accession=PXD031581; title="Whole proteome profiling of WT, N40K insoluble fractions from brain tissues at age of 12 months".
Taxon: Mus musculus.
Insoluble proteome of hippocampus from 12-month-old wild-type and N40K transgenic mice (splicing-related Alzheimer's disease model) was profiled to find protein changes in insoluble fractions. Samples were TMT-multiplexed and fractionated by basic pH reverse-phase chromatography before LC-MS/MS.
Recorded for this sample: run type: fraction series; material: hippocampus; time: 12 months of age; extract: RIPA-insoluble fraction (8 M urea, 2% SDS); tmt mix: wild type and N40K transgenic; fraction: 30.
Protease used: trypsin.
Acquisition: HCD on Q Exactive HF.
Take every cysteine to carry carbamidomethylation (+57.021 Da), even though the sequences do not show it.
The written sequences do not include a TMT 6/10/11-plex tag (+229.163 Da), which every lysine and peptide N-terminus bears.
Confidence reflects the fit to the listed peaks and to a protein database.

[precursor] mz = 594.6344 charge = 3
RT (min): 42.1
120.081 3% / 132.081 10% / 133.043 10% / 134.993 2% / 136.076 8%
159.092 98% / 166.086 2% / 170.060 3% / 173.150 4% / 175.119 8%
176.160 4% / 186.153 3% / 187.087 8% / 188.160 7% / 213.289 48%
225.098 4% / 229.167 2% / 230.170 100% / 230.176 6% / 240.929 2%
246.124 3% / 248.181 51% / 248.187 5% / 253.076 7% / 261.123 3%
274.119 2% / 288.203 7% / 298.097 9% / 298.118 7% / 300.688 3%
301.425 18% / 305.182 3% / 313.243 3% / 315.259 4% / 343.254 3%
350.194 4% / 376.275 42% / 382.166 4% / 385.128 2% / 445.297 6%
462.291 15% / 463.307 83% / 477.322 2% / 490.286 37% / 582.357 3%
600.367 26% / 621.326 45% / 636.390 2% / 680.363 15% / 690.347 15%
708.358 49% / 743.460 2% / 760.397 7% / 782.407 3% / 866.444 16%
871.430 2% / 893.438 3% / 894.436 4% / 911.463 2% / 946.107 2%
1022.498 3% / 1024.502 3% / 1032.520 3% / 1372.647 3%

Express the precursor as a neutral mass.
1780.881 Da. Working: subtract the proton mass 1.00728 from the m/z, then multiply by 3.

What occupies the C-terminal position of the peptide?
Lysine (K)

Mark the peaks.
376.275 [y1 +K], 463.307 [y2 +S], 600.367 [y3 +H], 300.688 [y3^2], 760.397 [y4 +C], 490.286 [b2 +PY], 621.326 [b3 +M], 708.358 [b4 +S], 894.436 [b5 +W], 1022.498 [b6 +Q], 445.297 [y2-H2O], 582.357 [y3-H2O], 871.430 [y5-NH3], 690.347 [b4-H2O], 462.291 [a2], 680.363 [a4], 866.444 [a5], 225.098 [internal-HS], 246.124 [internal-SW-CO], 274.119 [internal-SW], 298.097 [internal-CH], 385.128 [internal-CHS], 133.043 [imm(C(cam))], 136.076 [imm(Y)], 159.092 [imm(W)], 230.170 [intact tag]

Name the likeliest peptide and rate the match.
PYMSWQCHSK
Probability: 0.99